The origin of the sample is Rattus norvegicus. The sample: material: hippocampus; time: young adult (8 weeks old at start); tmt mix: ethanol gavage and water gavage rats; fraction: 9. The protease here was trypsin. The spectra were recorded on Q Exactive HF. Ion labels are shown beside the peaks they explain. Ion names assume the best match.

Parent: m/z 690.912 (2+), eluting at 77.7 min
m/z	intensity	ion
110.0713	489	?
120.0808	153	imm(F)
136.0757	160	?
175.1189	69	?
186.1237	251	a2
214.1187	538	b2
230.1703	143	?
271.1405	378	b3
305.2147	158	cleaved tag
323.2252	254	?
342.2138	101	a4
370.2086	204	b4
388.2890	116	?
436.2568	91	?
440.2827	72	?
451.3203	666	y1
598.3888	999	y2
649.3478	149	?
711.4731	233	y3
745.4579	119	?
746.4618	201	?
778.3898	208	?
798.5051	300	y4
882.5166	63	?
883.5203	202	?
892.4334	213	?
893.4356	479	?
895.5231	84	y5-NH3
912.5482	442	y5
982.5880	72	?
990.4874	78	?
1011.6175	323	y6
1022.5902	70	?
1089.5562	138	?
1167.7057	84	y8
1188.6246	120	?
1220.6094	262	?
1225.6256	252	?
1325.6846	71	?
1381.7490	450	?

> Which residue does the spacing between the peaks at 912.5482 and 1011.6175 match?
Taking the difference yields 99.0693, in agreement with valine (V), residue mass 99.0684.

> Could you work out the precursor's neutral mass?
1379.809 Da, where the mass equals 2 times (m/z − 1.00728).

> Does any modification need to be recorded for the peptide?
Yes, the peptide has a TMTpro tag on K10.

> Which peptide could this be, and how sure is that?
NVGVVNSLFK[+304.2071] (99%)

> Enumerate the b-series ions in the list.
b2, b3 and b4.

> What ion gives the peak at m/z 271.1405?
m/z 271.1405 = b3; the first 3 residues (NVG), charge 1+.